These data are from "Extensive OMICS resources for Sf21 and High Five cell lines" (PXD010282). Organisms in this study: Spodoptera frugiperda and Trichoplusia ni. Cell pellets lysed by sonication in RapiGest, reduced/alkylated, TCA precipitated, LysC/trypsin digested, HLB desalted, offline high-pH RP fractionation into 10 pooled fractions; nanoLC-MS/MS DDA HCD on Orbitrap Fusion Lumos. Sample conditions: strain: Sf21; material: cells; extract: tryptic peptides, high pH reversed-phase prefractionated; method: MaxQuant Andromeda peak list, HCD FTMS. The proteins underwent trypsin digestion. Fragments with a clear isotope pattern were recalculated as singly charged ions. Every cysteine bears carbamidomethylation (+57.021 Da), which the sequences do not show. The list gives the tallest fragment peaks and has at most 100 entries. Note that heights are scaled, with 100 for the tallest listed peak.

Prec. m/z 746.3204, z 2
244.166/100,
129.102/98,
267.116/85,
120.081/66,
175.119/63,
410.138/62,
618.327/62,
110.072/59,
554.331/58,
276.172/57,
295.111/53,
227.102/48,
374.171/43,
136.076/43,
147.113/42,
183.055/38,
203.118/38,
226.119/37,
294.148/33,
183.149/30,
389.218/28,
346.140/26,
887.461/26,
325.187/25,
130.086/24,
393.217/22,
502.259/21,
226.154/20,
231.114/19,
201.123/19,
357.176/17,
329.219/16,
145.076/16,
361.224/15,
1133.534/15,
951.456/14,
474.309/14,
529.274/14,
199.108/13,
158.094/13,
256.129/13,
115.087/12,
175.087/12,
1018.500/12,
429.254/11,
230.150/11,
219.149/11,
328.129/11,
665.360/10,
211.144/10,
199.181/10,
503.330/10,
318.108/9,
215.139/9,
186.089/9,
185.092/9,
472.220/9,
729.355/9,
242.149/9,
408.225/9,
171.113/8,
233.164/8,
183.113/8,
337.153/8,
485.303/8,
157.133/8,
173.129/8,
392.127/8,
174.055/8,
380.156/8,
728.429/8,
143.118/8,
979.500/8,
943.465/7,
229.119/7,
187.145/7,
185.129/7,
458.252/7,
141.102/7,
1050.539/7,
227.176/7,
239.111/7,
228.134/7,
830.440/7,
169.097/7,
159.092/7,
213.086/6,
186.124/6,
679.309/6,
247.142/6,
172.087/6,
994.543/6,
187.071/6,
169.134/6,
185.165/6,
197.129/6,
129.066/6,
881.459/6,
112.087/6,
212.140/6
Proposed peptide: M(ox)FDMGFEPQVM(ox)K (99%)
Molecular formula: C65H98N14O20S3 | Calculated monoisotopic mass: 1490.6244 Da | Error: +1.2 ppm | Matched intensity: 43% | Bonds covered: 7 of 11 | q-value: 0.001 | Precursor neutral mass: 1490.626 Da
Fragment assignments: 129.10 -> y1-H2O, 267.12 -> a2, 120.08 -> imm. F, 410.14 -> b3, 618.33 -> y5, 554.33 -> y5-CH4SO, 295.11 -> b2, 374.17 -> internal FEP, 147.11 -> y1, 294.15 -> y2, 346.14 -> b3-CH4SO, 887.46 -> y8-CH4SO, 325.19 -> internal PQV, 130.09 -> y1-NH3, 393.22 -> y3, 231.11 -> b2-CH4SO, 329.22 -> y3-CH4SO, 1133.53 -> y10-CH4SO, 951.46 -> y8, 1018.50 -> y9-CH4SO, 230.15 -> y2-CH4SO, 472.22 -> internal PQVM(ox), 729.36 -> y6-H2O, 392.13 -> b3-H2O, 830.44 -> y7-CH4SO